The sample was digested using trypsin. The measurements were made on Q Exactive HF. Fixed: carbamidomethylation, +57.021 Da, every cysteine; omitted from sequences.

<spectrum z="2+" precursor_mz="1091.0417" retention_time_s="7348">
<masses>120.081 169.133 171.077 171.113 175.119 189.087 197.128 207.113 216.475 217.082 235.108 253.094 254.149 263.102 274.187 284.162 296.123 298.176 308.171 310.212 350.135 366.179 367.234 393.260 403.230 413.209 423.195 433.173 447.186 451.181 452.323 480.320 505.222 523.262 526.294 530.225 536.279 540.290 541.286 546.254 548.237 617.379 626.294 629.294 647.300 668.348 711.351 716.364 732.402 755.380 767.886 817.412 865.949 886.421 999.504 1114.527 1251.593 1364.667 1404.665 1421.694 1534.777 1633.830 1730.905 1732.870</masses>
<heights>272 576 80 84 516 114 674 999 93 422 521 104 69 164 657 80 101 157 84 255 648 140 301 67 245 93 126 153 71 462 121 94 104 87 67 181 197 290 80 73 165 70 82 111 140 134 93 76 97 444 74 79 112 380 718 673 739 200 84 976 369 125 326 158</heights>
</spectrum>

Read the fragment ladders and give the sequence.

The precursor's neutral mass is 2180.069 Da, given m/z 1091.0417 and charge 2+.

y ions in order from the C-terminus, measured from water plus a proton (19.018):
y1 175.119: +156.101 = R
y2 274.187: +99.068 = V
y3 403.230: +129.043 = E
y4 540.290: +137.060 = H
y5 668.348: +128.058 = Q
y6 755.380: +87.032 = S
y7 886.421: +131.041 = M
y8 999.504: +113.083 = L/I
y9 1114.527: +115.023 = D
y10 1251.593: +137.066 = H
y11 1364.667: +113.074 = L/I
y12 1421.694: +57.027 = G
y13 1534.777: +113.083 = L/I
y14 1633.830: +99.053 = V
From: last y ion; to: whole peptide (MH+); difference: 547.25 = a gap, not read here

Beginning at a proton (1.007), read the b ions from the N-terminus:
b2 235.108: +234.101 = a gap that may be A + Y, or F + S, or H + P (this step gives no order)
b3 350.135: +115.027 = D
b4 451.181: +101.046 = T
b5 548.237: +97.056 = P
b6 647.300: +99.063 = V
b8 817.412: +170.112 = a gap that may be A + V, or G + L/I (this step gives no order)

Together the steps give [gap 234.101]DTPVLGLHDLMSQHEVR, with each open stretch written as its mass. L is written for L/I.

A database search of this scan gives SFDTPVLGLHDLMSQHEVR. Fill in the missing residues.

- SF: calculated 234.100, observed 234.101
Peptide mass: 2180.068 Da (calculated).

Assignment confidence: secure, 99%
Fragment ions:
* 207.113 = a2
* 1421.694 = y12
* 1251.593 = y10
* 999.504 = y8
* 197.128 = internal PV
* 1114.527 = y9
* 274.187 = y2
* 350.135 = b3
* 169.133 = internal PV-CO
* 235.108 = b2
* 175.119 = y1
* 451.181 = b4
* 755.380 = y6
* 217.082 = internal DT
* 886.421 = y7
* 1534.777 = y13
* 1730.905 = y15
* 367.234 = internal PVLG
* 540.290 = y4
* 120.081 = immonium F
* 310.212 = internal PVL
* 403.230 = y3
* 1364.667 = y11
* 530.225 = b5-H2O
* 548.237 = b5
* 263.102 = internal FD
* 298.176 = internal TPV
* 433.173 = b4-H2O
* 647.300 = b6
* 366.179 = internal LHD
* 668.348 = y5
* 423.195 = internal GLHD
* 1633.830 = y14
* 189.087 = internal DT-CO
* 865.949 = y15++
* 629.294 = b6-H2O
* 253.094 = internal HD
* 480.320 = internal PVLGL
* 711.351 = y12++
* 523.262 = y4-NH3
* 308.171 = internal GLH
* 1404.665 = y12-NH3
* 171.113 = internal LG
* 626.294 = y10++
* 817.412 = b8
* 767.886 = y13++
* 617.379 = internal PVLGLH